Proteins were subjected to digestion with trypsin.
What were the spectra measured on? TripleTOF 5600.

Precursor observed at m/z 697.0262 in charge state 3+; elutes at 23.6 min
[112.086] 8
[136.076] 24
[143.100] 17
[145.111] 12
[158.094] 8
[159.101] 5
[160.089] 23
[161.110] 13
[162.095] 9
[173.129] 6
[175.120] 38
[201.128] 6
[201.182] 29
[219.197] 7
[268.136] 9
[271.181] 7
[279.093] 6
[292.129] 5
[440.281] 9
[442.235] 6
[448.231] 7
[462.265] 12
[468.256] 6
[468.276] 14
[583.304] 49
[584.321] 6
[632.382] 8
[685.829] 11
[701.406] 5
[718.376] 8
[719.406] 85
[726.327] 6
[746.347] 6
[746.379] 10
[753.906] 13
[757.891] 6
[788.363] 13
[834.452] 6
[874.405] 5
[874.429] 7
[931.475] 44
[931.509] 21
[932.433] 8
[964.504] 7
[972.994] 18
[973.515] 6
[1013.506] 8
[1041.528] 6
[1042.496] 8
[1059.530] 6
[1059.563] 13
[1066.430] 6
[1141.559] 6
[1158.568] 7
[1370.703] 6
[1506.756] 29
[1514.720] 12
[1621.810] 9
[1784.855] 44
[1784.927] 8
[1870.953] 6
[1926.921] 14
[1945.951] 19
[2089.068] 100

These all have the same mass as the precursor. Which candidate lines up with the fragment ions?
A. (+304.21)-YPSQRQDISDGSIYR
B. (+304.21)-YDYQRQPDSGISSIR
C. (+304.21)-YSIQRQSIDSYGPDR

B, (+304.21)-YDYQRQPDSGISSIR. Per candidate, the matched b and y ions number 3 for A, 15 for B and 4 for C.

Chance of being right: 99%
Identified fragments: 175.120: y1; 462.265: y4; 632.382: y6; 719.406: y7; 931.475: y9; 1059.530: y10; 1506.756: y13; 1621.810: y14; 468.276: b1; 583.304: b2; 746.379: b3; 874.429: b4; 1158.568: b6; 685.829: b8++; 1514.720: b10; 158.094: y1-NH3; 271.181: y2-NH3; 701.406: y7-H2O; 1041.528: y10-H2O; 1042.496: y10-NH3; 1013.506: b5-NH3; 1141.559: b6-NH3; 1784.855: b13-NH3; 440.281: a1; 718.376: a3; 2089.068: prec; 292.129: internal-YQ; 448.231: internal-YQR; 112.086: Imm-R-NH3; 136.076: Imm-Y